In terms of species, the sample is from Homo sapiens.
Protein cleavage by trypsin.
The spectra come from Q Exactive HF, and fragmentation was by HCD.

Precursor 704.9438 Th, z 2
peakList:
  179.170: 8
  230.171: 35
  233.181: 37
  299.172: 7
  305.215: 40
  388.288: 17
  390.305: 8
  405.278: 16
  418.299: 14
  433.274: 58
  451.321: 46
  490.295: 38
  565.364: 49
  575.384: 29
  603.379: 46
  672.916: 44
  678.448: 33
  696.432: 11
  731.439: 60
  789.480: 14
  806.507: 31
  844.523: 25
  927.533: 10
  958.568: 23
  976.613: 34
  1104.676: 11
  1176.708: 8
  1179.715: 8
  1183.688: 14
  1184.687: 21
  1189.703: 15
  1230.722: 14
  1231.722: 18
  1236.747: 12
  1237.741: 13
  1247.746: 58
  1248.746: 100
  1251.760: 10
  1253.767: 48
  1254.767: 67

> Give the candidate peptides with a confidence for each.
* [TMTpro]-QGIQLNK[TMTpro], 99%

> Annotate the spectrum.
299.172 int GIQ, 305.215 tag ion, 405.278 a1, 433.274 b1, 451.321 y1, 490.295 b2, 565.364 y2, 575.384 a3, 603.379 b3, 678.448 y3, 696.432 precursor-17^2, 731.439 b4, 789.480 y4-17, 806.507 y4, 844.523 b5, 958.568 b6, 976.613 y6

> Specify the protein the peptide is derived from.
Actin nucleation-promoting factor WAS (WAS, P42768), residues 440 to 446.

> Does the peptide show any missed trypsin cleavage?
None.

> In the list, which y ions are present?
y1, y2, y3, y4 and y6.